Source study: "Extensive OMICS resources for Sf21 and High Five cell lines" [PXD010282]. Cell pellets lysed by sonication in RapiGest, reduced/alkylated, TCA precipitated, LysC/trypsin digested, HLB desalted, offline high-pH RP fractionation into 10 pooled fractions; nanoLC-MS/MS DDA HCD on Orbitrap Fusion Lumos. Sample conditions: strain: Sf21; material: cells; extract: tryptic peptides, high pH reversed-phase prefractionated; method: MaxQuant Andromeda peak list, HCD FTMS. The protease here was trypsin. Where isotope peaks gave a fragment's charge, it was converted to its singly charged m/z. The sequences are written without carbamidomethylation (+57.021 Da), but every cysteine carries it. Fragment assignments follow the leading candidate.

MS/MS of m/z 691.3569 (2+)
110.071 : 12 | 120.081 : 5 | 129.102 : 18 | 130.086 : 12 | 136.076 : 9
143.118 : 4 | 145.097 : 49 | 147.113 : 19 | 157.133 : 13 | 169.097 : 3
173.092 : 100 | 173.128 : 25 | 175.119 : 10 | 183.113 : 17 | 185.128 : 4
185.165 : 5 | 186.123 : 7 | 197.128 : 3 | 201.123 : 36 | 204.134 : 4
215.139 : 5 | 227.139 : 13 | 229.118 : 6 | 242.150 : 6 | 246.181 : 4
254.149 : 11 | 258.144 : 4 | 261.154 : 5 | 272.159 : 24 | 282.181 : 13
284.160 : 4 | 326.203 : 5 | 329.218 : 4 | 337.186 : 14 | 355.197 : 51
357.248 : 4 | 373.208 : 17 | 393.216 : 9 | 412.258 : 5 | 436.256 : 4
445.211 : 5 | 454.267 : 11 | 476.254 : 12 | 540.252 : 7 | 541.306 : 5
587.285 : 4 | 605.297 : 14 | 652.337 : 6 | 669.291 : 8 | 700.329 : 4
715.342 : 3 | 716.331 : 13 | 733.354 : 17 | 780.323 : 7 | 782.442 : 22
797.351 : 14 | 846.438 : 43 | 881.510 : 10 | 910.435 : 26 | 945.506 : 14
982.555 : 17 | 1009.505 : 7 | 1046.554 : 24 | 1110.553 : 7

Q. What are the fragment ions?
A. {"147.113": "y(1) +K", "246.181": "y(2) +V", "393.216": "y(3) +M[Oxidation]", "540.252": "y(4) +M[Oxidation]", "669.291": "y(5) +E", "797.351": "y(6) +Q", "910.435": "y(7) +L", "1009.505": "y(8) +V", "1110.553": "y(9) +T", "173.092": "b(2) +TA", "272.159": "b(3) +V", "373.208": "b(4) +T", "129.102": "y(1)-H2O", "130.086": "y(1)-NH3", "329.218": "y(3)-CH4SO", "476.254": "y(4)-CH4SO", "605.297": "y(5)-CH4SO", "733.354": "y(6)-CH4SO", "780.323": "y(6)-NH3", "846.438": "y(7)-CH4SO", "945.506": "y(8)-CH4SO", "1046.554": "y(9)-CH4SO", "254.149": "b(3)-H2O", "355.197": "b(4)-H2O", "454.267": "b(5)-H2O", "145.097": "a(2)", "173.128": "internal VT-CO", "183.113": "internal VT-H2O", "201.123": "internal VT", "242.150": "internal LQ"}

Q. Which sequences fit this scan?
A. TAVTVLQEM[Oxidation]M[Oxidation]VK (prob. 99%)

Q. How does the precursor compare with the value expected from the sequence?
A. Since the calculated m/z is 691.3569, the error works out to 0.0 ppm.

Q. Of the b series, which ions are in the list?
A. b2, b3 and b4.

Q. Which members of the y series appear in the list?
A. y1, y2, y3, y4, y5, y6, y7, y8 and y9.